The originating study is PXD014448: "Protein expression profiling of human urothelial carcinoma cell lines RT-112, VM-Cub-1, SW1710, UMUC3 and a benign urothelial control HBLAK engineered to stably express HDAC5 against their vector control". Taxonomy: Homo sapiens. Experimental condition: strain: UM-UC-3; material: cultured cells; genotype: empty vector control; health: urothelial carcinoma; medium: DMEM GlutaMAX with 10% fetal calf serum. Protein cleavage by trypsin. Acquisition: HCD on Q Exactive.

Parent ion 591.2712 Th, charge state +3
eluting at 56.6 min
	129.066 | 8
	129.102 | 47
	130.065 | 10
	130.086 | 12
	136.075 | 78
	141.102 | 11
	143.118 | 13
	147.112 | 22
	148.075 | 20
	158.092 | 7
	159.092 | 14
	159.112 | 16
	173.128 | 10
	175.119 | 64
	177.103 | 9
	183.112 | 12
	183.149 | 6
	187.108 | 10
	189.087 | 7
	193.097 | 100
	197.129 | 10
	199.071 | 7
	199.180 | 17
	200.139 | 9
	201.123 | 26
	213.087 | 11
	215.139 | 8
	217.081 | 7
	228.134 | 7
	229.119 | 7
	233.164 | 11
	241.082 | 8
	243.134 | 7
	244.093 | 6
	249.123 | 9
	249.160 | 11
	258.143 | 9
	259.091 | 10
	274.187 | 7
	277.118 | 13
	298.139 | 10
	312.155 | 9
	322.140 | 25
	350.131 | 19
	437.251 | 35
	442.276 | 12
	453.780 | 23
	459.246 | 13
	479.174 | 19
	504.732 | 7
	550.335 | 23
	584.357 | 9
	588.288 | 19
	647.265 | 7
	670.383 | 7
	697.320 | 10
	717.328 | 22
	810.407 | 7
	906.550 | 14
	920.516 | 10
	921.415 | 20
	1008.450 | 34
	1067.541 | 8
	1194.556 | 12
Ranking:
1. [+57.0215]-YEEVSVSGFEEFHR	70%
Ion assignments:
a1: 193.097
imm. Y: 136.075
y1: 175.119
y8: 1008.450
int(EV-CO): 201.123
a2: 322.140
y5: 717.328
y7: 921.415
b3: 479.174
b2: 350.131
y4: 588.288
int(VS-CO): 159.112
y3: 459.246
int(FE): 277.118
y10: 1194.556
int(EE): 259.091
int(VS): 187.108
int(FE-CO): 249.123
int(EE-H2O): 241.082
int(EV): 229.119
y1-NH3: 158.092
b5-H2O: 647.265
y8 2+: 504.732